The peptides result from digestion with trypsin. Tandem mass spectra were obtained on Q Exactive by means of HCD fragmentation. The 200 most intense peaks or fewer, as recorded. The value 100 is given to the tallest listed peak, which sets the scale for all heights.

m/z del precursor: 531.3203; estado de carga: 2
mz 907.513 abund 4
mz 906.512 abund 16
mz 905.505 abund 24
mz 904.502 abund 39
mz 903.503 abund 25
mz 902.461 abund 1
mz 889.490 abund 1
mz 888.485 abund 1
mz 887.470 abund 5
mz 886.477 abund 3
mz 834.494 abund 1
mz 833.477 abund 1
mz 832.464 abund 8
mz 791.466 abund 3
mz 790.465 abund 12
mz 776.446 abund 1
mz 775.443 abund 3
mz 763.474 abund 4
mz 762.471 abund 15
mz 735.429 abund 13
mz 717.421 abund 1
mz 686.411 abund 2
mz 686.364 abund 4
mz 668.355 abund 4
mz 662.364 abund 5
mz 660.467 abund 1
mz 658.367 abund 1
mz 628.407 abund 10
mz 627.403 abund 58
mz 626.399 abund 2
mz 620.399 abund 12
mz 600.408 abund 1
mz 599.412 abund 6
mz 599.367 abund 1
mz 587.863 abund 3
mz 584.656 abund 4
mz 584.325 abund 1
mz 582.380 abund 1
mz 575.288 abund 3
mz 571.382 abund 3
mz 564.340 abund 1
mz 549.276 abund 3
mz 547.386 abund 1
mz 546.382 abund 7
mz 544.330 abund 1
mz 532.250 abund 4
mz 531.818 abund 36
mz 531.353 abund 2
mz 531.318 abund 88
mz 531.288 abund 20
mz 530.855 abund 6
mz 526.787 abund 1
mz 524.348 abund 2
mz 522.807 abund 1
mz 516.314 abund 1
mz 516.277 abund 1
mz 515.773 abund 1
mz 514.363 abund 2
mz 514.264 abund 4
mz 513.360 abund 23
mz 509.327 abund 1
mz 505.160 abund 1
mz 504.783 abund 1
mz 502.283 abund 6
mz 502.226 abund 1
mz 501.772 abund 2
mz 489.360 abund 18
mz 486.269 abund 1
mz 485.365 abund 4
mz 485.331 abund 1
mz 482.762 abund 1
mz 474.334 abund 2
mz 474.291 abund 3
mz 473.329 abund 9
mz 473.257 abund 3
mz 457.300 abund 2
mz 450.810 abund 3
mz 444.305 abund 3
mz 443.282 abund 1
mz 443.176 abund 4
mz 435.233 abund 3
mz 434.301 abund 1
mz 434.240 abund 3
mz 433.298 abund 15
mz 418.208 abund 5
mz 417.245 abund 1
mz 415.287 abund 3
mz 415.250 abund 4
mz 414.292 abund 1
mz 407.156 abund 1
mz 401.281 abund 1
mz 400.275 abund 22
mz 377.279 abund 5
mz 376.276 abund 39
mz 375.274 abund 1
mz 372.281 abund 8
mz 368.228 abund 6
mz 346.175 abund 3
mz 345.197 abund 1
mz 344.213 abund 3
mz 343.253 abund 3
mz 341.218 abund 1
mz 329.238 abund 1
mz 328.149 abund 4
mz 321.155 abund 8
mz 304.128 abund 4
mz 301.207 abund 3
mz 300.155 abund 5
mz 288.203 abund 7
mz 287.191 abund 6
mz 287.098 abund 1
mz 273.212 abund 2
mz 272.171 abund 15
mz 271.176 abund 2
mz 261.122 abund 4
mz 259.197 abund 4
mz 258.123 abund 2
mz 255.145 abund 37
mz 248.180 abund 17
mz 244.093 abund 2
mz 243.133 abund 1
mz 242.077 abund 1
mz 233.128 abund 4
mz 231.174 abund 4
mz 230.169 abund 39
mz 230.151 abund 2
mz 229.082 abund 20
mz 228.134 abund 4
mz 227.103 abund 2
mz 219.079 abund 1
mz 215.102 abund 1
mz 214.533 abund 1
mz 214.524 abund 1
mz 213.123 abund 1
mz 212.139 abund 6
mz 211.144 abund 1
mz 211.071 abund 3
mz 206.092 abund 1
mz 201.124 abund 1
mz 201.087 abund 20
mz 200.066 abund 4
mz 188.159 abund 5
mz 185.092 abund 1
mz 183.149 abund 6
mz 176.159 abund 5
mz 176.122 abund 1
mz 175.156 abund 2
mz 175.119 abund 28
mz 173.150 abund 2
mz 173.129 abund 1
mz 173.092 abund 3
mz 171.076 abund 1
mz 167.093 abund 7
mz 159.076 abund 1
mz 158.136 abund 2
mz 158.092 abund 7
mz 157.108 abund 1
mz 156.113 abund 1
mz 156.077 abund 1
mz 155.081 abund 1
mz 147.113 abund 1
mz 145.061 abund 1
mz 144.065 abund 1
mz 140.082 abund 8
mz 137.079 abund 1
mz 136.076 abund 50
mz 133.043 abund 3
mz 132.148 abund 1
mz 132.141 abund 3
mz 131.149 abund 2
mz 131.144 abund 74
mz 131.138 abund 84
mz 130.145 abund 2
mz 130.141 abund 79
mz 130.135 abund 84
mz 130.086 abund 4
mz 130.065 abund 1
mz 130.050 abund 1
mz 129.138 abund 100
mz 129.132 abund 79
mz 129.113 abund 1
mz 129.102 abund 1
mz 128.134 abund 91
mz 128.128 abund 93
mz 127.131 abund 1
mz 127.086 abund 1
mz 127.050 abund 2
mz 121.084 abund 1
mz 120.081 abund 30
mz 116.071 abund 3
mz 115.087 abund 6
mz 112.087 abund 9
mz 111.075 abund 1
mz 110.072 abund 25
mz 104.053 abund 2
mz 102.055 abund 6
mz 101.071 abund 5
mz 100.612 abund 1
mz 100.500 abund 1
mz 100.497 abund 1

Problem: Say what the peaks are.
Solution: 175.119 y1 +R; 272.171 y2 +P; 435.233 y3 +Y; 549.276 y4 +N; 662.364 y5 +L; 775.443 y6 +L; 287.191 b1 +(tmt)-G; 400.275 b2 +L; 513.360 b3 +L; 627.403 b4 +N; 790.465 b5 +Y; 157.108 y1-H2O; 158.092 y1-NH3; 255.145 y2-NH3; 418.208 y3-NH3; 259.197 a1; 372.281 a2; 485.365 a3; 762.471 a5; 522.807 parent-NH3++; 531.318 parent++; 341.218 internal LLN; 112.087 R-NH3 immonium; 129.113 R immonium; 136.076 Y immonium; 230.169 whole tag; 127.131 reporter ion; 128.128 reporter ion; 128.134 reporter ion; 129.132 reporter ion; 129.138 reporter ion; 130.135 reporter ion; 130.141 reporter ion; 130.145 reporter ion; 131.138 reporter ion; 131.144 reporter ion; 131.149 reporter ion; 132.141 reporter ion iso1; 132.148 reporter ion iso1; 137.079 Y immonium iso1; 176.122 y1 iso1; 231.174 whole tag iso1; 401.281 b2 iso1; 514.363 b3 iso1; 531.818 parent++ iso1; 628.407 b4 iso1; 763.474 a5 iso1; 776.446 y6 iso1; 791.466 b5 iso1

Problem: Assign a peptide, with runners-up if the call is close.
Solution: (tmt)-GLLNYPR (near certain)

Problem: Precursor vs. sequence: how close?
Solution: Calculated m/z 531.3189 implies an error of +2.7 ppm.

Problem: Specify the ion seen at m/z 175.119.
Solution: m/z 175.119 is y1: the last residue (R), charge 1+.

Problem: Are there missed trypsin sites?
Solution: Zero.

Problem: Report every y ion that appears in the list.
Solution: y1, y2, y3, y4, y5 and y6.